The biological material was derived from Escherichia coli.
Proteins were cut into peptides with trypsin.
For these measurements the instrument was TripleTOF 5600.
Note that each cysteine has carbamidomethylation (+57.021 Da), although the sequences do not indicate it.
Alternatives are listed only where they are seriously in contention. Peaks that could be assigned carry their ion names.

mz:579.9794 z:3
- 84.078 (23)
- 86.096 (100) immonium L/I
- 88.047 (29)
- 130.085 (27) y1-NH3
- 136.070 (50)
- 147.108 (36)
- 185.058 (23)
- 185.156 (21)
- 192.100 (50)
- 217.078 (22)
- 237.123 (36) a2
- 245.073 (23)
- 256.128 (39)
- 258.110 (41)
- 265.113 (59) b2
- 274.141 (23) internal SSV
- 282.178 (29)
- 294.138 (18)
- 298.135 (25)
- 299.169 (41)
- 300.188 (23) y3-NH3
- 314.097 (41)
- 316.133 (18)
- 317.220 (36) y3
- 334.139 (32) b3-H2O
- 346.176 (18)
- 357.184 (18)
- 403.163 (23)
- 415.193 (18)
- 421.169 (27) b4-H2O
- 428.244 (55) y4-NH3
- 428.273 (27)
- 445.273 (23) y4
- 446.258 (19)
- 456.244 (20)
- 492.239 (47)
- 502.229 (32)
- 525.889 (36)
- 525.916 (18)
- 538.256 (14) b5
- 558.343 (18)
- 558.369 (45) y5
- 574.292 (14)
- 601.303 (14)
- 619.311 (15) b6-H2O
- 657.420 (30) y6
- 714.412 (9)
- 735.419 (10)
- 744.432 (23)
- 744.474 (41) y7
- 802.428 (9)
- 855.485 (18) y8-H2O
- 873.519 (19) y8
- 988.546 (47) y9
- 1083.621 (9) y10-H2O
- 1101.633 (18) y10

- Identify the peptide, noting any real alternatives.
  YTSSVVIDESVIQGIK, 99%

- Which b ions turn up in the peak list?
  b2 and b5.

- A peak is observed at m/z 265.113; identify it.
  The peak at m/z 265.113 comes from b2, that is, the first 2 residues (YT), charge 1+.

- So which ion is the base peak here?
  The ion at m/z 86.096 is immonium L/I, corresponding to the immonium ion of leucine or isoleucine.

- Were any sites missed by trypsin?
  Missed sites: 0.